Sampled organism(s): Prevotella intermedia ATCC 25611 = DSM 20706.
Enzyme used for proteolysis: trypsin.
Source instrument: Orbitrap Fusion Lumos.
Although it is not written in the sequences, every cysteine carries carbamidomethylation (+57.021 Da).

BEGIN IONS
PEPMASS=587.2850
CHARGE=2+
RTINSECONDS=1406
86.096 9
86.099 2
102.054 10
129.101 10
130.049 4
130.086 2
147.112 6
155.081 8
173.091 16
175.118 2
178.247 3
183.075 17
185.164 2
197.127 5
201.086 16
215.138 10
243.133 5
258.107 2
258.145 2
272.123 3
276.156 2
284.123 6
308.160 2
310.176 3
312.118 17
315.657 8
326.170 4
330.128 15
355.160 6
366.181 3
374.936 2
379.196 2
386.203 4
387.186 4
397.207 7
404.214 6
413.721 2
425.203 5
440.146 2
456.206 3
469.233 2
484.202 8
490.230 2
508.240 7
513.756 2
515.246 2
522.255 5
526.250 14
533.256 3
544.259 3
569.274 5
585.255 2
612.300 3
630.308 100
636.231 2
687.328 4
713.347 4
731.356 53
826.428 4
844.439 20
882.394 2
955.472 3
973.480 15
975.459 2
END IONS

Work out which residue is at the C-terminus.
K (lysine).

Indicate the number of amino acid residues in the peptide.
Its length is 10 residues.

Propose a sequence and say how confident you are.
EAELTPEQEK
Conf.: 99%
Lower-ranked matches: nothing close

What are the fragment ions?
147.112 = y1 | 276.156 = y2 | 404.214 = y3 | 533.256 = y4 | 630.308 = y5 | 315.657 = y5(2+) | 731.356 = y6 | 366.181 = y6(2+) | 844.439 = y7 | 973.480 = y8 | 201.086 = b2 | 330.128 = b3 | 544.259 = b5 | 129.101 = y1-18 | 130.086 = y1-17 | 258.145 = y2-18 | 386.203 = y3-18 | 387.186 = y3-17 | 515.246 = y4-18 | 612.300 = y5-18 | 713.347 = y6-18 | 826.428 = y7-18 | 413.721 = y7-18(2+) | 955.472 = y8-18 | 513.756 = y9-18(2+) | 183.075 = b2-18 | 312.118 = b3-18 | 425.203 = b4-18 | 526.250 = b5-18 | 102.054 = a1 | 173.091 = a2 | 197.127 = internal LT-18 | 215.138 = internal LT | 243.133 = internal EL | 258.107 = internal EQ | 355.160 = internal PEQ | 456.206 = internal TPEQ | 484.202 = internal PEQE | 86.096 = imm L/I